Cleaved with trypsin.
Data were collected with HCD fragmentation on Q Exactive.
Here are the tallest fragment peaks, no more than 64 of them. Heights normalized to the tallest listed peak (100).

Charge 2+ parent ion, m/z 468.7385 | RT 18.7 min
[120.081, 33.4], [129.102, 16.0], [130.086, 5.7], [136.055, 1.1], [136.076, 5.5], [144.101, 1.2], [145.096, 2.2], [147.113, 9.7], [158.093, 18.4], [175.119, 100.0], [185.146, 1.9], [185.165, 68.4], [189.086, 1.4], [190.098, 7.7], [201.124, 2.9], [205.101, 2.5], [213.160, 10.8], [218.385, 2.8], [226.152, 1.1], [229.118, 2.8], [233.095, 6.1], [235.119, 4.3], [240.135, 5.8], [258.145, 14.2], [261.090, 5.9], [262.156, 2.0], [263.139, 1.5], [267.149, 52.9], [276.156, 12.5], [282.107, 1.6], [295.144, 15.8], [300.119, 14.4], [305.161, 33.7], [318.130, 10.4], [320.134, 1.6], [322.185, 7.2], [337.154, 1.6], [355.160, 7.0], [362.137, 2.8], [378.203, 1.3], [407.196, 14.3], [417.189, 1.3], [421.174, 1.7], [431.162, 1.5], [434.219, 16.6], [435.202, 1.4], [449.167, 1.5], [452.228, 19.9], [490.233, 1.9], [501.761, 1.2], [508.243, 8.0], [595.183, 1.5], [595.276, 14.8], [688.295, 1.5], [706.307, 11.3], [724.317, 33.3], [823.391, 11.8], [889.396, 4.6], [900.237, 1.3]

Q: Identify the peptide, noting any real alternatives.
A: LVESTMEK
Posterior probability: 0.99

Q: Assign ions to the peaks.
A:
185.165  a2
724.317  y6
129.102  y1-H2O
595.276  y5
300.119  internal EST-H2O
407.196  y3
258.145  y2-H2O
276.156  y2
823.391  y7
706.307  y6-H2O
213.160  b2
318.130  internal EST
147.113  y1
508.243  y4
130.086  y1-NH3
362.137  internal TME
490.233  y4-H2O

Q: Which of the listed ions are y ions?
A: y1, y2, y3, y4, y5, y6 and y7.

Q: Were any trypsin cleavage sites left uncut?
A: No site was missed.

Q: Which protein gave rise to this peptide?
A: Gasdermin-A (Gsdma, Q9EST1), residues 366 to 373.

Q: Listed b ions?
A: b2.